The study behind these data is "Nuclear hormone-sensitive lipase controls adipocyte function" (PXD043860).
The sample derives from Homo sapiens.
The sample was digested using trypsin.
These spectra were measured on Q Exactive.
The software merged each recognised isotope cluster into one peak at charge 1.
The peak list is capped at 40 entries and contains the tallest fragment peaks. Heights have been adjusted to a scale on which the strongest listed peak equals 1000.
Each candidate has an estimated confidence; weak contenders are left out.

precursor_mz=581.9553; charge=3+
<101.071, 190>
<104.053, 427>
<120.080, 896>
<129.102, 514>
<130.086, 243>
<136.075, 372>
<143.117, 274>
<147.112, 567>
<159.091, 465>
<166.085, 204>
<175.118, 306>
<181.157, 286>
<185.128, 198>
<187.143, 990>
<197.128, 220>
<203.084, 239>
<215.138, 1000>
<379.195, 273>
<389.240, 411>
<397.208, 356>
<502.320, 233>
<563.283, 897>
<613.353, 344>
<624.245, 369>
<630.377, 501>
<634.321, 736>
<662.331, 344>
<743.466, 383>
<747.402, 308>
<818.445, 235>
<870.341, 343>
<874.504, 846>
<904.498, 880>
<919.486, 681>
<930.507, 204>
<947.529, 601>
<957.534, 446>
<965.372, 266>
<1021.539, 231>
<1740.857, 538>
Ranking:
1. M(ox)NAFSGVM(ox)MLQLLEK, probability 98%
Modifications: oxidation on M1 and oxidation on M8
Monoisotopic mass: 1742.8405 Da
Mass error: +2.0 ppm
Explained intensity: 39%
Bonds covered: 8 of 14
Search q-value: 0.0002
Source protein: Ethylmalonyl-CoA decarboxylase (ECHDC1, Q9NTX5)
Location: 75-89
Protein's organism: Homo sapiens
Assigned peaks: 101.071 imm Q | 104.053 imm M | 120.080 imm F | 129.102 y1-H2O | 130.086 y1-NH3 | 147.112 y1 | 389.240 y3 | 502.320 y4 | 613.353 y5-NH3 | 624.245 b6 | 630.377 y5 | 743.466 y6 | 870.341 b8 | 874.504 y7 | 957.534 y8-CH4SO | 1021.539 y8